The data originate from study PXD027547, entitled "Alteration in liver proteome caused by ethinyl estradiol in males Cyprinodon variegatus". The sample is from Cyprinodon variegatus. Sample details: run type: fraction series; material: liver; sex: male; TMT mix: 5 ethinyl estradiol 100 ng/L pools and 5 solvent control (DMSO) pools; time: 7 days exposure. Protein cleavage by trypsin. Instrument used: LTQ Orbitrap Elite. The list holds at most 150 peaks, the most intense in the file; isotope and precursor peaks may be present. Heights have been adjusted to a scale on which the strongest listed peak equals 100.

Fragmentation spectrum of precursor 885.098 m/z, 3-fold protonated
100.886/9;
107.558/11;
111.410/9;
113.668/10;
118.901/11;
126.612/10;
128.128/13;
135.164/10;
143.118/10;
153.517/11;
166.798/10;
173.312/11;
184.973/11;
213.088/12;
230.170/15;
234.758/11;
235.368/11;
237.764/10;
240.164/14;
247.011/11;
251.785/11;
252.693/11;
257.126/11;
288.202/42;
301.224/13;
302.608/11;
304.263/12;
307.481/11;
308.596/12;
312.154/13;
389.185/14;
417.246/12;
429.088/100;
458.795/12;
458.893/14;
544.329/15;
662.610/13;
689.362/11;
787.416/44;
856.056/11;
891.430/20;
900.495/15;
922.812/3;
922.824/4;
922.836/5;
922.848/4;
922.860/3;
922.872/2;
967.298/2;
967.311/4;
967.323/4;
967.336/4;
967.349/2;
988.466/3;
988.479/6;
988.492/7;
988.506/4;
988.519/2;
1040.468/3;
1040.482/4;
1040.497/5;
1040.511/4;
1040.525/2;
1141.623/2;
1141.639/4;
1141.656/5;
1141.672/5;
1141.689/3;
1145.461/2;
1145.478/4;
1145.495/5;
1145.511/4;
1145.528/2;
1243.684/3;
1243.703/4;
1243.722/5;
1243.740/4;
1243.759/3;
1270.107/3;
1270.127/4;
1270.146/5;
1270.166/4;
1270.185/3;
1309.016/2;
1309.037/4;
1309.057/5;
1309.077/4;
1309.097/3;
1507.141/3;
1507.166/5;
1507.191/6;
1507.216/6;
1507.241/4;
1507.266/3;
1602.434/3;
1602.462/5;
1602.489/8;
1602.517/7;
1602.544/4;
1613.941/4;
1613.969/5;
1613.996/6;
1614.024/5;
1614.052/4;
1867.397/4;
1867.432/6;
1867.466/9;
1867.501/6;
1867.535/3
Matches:
#1 [TMT6plex]-LNSENLC[Carbamidomethyl]TEEVFPMAGAGTDLR: 90%
Formula: C109[13C]4H182N29[15N]O39S2 | Matched intensity: 20% | Cleavages seen: 7 of 21 | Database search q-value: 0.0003
Peaks accounted for: 128.128 = reporter; 230.170 = intact tag; 288.202 = y2+; 544.329 = b3+; 689.362 = y7+; 787.416 = b5+; 891.430 = y9+; 900.495 = b6+; 988.492 = y10+